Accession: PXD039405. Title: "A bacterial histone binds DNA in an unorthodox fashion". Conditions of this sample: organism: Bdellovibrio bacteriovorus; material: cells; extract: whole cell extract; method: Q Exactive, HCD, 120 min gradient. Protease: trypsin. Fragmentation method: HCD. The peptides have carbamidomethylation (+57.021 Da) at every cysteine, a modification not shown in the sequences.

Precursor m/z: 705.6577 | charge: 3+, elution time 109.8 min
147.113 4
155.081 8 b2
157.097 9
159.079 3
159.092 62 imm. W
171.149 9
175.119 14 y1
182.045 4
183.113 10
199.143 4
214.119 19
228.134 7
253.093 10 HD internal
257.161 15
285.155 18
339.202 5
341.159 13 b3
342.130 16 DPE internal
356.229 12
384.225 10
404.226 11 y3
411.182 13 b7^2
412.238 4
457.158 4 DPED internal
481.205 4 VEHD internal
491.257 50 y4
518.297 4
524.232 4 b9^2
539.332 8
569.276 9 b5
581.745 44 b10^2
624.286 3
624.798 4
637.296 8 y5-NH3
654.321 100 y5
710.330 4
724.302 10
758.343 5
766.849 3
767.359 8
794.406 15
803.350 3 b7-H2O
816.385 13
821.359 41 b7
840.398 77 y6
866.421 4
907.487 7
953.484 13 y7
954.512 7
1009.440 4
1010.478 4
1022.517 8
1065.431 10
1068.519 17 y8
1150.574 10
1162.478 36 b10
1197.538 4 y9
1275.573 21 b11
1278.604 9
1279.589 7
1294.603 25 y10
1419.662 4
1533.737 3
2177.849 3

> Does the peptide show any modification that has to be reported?
No reportable modification.

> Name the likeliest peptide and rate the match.
PGWVEHDPEDIWYSTQR
Conf.: 0.99

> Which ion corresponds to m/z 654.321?
At m/z 654.321: y5, corresponding to the last 5 residues (YSTQR), charge 1+.